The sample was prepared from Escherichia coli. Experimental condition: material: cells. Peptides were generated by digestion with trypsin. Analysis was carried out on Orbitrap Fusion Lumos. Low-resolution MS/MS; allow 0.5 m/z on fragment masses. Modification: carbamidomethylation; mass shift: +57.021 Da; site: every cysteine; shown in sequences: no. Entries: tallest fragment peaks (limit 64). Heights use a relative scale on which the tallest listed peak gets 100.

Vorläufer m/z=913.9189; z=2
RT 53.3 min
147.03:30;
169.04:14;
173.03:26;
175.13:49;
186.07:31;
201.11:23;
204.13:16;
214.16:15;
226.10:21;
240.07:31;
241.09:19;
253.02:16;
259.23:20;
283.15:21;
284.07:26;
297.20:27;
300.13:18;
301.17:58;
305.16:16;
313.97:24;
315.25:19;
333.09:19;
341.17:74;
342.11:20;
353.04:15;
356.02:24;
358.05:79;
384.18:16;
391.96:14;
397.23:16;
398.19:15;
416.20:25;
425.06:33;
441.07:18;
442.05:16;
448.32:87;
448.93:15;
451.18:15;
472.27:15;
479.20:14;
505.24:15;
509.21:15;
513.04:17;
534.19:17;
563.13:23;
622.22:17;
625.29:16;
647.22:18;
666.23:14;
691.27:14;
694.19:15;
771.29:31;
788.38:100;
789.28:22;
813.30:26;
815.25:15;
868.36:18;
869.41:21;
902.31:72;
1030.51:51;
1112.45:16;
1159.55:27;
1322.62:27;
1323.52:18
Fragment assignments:
mz,ion
173.03,b1
175.13,y1
283.15,b2-H2O
284.07,b2-NH3
301.17,b2
341.17,b3-NH3
358.05,b3
448.32,y4
505.24,b4
563.13,y5
691.27,y7
788.38,y8
789.28,y8 isotope
902.31,y9
1030.51,y10
1159.55,y11
1322.62,y12
1323.52,y12 isotope
Sequences that fit:
* [Carbamyl]-EQGFYEKNPGADTATR (fairly confident)
Modifications: carbamylation on the N-terminus | Formula: C77H115N23O29 | Calculated monoisotopic mass: 1825.8231 Da | Backbone bonds with an ion: 12 of 15 | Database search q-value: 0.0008 | Measured neutral mass: 1825.823 Da | Order not fixed by the main ion series: G10-A11, T13-T15